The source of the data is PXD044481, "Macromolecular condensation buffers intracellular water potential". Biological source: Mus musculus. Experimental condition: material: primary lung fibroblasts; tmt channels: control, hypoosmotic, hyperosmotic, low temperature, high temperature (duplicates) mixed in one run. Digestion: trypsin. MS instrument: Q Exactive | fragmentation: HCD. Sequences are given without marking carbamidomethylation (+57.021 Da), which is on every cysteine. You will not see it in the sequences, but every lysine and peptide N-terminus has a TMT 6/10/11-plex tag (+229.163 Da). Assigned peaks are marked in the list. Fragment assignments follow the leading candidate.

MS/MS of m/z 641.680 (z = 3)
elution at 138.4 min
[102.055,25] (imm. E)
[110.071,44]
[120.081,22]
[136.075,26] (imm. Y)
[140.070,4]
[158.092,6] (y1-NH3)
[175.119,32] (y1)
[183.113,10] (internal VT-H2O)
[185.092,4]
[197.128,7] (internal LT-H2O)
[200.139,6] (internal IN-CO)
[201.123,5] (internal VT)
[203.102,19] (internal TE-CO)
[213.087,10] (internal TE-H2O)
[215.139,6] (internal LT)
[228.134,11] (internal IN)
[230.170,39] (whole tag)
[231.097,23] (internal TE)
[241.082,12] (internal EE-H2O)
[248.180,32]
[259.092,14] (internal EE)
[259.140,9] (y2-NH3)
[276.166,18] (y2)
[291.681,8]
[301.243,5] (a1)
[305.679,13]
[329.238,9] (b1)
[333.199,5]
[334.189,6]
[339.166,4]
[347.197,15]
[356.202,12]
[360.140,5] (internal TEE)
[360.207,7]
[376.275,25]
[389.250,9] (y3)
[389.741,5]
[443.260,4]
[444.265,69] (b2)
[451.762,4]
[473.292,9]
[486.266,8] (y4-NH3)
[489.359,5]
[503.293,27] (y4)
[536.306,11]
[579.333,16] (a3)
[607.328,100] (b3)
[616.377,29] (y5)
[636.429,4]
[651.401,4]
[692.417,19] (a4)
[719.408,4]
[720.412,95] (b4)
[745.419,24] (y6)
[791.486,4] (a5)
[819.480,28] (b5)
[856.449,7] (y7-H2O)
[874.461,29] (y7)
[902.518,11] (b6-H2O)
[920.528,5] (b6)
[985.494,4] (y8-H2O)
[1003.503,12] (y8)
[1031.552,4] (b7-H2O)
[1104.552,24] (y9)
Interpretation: VDYLVTEEEINLTR [0.99]
Matched intensity: 76%
Bonds covered: 13 of 13
Residues the ladder does not order: none